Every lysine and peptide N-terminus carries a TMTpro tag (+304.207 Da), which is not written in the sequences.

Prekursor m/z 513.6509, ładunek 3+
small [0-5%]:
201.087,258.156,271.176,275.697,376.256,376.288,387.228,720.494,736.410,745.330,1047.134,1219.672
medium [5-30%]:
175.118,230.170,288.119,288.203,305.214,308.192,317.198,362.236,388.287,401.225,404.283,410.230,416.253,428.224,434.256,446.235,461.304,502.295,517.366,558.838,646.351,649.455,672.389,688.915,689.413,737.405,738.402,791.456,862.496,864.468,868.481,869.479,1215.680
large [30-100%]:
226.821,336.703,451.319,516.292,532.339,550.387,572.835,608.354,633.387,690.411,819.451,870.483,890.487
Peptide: GVATGEAVVK [99%]
PTMs: only the fixed ones
Formula: C56[13C]14H121N13[15N]4O20
Monoisotopic mass: 1537.9325 Da
Error: -1.0 ppm
Matched intensity: 47%
Bonds covered: 9 of 9
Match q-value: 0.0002
Protein: YCE I like family protein (Bd2001, Q6MLK7)
Protein positions: 148-157
Species: Bdellovibrio bacteriovorus
Matched peaks: {"y1": 451.319, "y2": 550.387, "b6": 819.451, "b5": 690.411, "b7": 890.487, "b3": 532.339, "b4": 633.387, "b2": 461.304, "y3": 649.455, "whole tag": 305.214, "TGE internal": 288.119, "b1": 362.236, "a7": 862.496, "a6": 791.456, "y4": 720.494, "EA internal": 201.087, "y2^2": 275.697}

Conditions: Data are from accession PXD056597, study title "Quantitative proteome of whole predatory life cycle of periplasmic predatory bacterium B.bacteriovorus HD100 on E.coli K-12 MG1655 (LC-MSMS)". Sample origin: Bdellovibrio bacteriovorus HD100. Experimental condition: strain: HD100 and K-12 MG1655; material: cell pellet; genotype: wild type; medium: Ca/HEPES buffer. The digesting enzyme was trypsin. The instrument in this experiment was Orbitrap Fusion Lumos.